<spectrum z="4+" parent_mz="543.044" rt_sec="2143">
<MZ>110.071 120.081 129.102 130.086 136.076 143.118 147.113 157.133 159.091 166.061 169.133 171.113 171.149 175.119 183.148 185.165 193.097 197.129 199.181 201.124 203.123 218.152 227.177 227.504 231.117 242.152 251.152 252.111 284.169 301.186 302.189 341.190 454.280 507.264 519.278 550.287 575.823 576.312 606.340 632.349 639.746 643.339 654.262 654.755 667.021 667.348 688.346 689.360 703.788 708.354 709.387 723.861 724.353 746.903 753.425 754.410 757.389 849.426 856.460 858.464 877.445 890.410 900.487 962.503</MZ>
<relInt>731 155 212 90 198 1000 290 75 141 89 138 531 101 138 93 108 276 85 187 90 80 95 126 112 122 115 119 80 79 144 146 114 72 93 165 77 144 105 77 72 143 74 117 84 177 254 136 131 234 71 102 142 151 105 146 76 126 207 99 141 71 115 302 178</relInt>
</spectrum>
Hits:
1) AVAAINHVQDIHFEAVIGHK (prob. 0.99)
Modifications: none
Calculated monoisotopic mass: 2168.1491 Da
Intensity explained: 51%
Organism: Bos taurus
Neutral mass: 2168.147 Da
Order not fixed by the main ion series: A1-V2, A4-H7, V8-D10, E14-V16
Peak labels:
* 143.118 = a2+
* 110.071 = H immonium
* 171.113 = b2+
* 900.487 = y8+
* 147.113 = y1+
* 129.102 = y1-H2O+
* 849.426 = b16-H2O++
* 667.021 = y18+++
* 519.278 = y9++
* 120.081 = F immonium
* 753.425 = y7+
* 575.823 = y10++
* 858.464 = b16++
* 688.346 = y12-H2O++
* 251.152 = int. IH
* 242.152 = b3+
* 341.190 = y3+
* 746.903 = y13++
* 130.086 = y1-NH3+
* 252.111 = int. NH
* 284.169 = y2+
* 643.339 = y17+++
* 454.280 = y4+

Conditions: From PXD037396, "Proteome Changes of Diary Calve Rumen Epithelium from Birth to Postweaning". The sample material stems from Bos taurus. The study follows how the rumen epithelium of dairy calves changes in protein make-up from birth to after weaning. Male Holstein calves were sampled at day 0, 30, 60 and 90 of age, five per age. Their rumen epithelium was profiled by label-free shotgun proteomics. Sample conditions: strain: Holstein; material: rumen epithelium. Cleavage enzyme: trypsin. Spectra were recorded on Q Exactive HF using HCD fragmentation.